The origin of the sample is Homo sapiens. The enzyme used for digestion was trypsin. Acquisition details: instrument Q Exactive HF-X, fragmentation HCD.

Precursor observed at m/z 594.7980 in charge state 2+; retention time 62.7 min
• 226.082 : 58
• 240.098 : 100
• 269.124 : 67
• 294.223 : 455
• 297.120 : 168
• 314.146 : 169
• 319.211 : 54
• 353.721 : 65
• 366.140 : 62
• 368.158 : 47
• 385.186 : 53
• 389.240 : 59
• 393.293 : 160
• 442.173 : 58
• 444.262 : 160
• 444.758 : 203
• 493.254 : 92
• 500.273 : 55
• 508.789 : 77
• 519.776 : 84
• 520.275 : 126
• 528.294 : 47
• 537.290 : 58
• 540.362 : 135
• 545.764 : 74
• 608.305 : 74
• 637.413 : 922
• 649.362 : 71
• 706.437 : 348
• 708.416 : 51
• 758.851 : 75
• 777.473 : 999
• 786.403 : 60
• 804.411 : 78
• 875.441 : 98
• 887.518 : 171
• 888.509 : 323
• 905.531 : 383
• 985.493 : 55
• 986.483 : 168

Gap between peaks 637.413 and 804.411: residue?
The interval measures 166.998 and matches serine (S) with phosphorylation, residue mass 166.998.

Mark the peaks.
y2 +LR[Label:13C(6)] = 294.223, y3 +V = 393.293, y4 +F = 540.362, y5 +P = 637.413, y5 2+ = 319.211, y6 +S[Phospho] = 804.411, b3 +GQQ = 314.146, b4 +A = 385.186, y6-H3PO4 = 706.437, y6-H2O = 786.403, y6-H3PO4 2+ = 353.721, y7-H3PO4 = 777.473, y7-H3PO4 2+ = 389.240, y8-H3PO4 = 905.531, y8-H2O = 985.493, y8-NH3 = 986.483, y8-H2O 2+ = 493.254, b3-NH3 = 297.120, b4-NH3 = 368.158

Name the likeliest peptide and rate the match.
GQQAS[Phospho]PFVLR[Label:13C(6)] (prob. 0.99)

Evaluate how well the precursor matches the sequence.
The m/z should be 594.7971 in theory, so the error is +1.6 ppm.

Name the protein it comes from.
Mediator of RNA polymerase II transcription subunit 18 (MED18, Q9BUE0), residues 62 to 71.

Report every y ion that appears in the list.
y2, y3, y4, y5 and y6.

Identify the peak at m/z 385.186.
The identity of the m/z 385.186 peak is b4: the first 4 residues (GQQA), charge 1+.